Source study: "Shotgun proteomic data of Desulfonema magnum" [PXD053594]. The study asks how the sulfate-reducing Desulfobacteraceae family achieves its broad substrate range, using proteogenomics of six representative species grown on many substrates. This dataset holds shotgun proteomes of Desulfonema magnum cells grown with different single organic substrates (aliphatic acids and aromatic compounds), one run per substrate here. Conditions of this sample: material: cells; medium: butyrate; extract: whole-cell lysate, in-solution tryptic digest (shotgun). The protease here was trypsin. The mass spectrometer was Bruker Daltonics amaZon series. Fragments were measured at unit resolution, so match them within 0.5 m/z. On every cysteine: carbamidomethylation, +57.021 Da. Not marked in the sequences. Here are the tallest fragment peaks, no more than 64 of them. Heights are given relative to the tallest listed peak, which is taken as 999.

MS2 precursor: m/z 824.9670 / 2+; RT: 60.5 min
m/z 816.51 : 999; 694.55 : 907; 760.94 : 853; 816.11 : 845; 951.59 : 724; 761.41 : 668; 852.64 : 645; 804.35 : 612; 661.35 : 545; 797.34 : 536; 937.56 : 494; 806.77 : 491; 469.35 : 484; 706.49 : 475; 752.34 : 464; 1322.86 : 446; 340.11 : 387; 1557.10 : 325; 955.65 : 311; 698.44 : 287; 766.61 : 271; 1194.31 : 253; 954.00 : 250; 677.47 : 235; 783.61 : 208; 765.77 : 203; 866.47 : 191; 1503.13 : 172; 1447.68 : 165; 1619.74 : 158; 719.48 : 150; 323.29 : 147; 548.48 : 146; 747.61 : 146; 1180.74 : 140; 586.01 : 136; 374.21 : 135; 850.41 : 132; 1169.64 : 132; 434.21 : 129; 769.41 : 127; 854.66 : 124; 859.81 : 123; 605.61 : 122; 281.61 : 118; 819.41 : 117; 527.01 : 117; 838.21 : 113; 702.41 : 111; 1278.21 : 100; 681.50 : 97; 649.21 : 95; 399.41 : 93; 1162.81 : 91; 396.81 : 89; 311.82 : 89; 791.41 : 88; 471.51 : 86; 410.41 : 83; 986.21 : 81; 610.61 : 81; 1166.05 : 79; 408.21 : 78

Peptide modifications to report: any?
No modifications to list.

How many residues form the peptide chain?
Its length is 16 residues.

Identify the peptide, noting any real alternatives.
VLDGEAIVSAPKPPKK
Estimated probability: 0.99
Also possible: none

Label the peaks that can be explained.
469.35: y4
661.35: y13^2
677.47: y6-NH3
694.55: y6
698.44: b7
747.61: y7-H2O
766.61: y15-H2O^2
816.11: prec-H2O^2
852.64: y8
866.47: b9-H2O
937.56: b10-H2O
951.59: y9
955.65: b10
1180.74: b12

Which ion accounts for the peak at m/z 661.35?
That's y13^2 at m/z 661.35, in other words the last 13 residues (GEAIVSAPKPPKK), charge 2+.